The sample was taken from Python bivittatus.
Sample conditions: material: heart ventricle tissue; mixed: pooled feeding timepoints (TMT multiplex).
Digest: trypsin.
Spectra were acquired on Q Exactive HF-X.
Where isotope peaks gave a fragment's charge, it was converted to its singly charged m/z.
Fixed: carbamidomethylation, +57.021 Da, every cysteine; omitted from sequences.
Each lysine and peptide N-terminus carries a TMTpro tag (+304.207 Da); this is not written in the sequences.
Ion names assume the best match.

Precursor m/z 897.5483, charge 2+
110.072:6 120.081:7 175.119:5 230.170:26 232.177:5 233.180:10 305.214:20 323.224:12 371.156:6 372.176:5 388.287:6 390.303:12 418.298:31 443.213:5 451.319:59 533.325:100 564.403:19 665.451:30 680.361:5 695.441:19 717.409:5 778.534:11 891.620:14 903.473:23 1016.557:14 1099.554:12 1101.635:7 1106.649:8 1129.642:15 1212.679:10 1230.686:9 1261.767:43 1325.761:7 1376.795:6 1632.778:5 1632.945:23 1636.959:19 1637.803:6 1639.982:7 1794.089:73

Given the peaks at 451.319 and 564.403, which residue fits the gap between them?
Observed 113.084, residue mass 113.084, matched to leucine or isoleucine (L/I).

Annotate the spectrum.
451.319 is y1 +K, 564.403 is y2 +I, 665.451 is y3 +T, 778.534 is y4 +L, 891.620 is y5 +L, 1261.767 is y9, 1376.795 is y10 +D, 418.298 is b1 +L, 533.325 is b2 +D, 717.409 is b4 +PS, 903.473 is b6 +AD, 1016.557 is b7 +L, 1129.642 is b8 +L, 1230.686 is b9 +T, 1212.679 is b9-H2O, 1325.761 is b10-H2O, 390.303 is a1, 1794.089 is prec, 371.156 is internal DPSA, 305.214 is cleaved tag

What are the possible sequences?
#1 LDPSADLLTIK (0.99)

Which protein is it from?
Lymphocyte antigen 75 (LY75, A0A9F3W388), residues 1573 to 1583.

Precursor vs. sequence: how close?
We calculate m/z 897.5470, so the error is +1.4 ppm.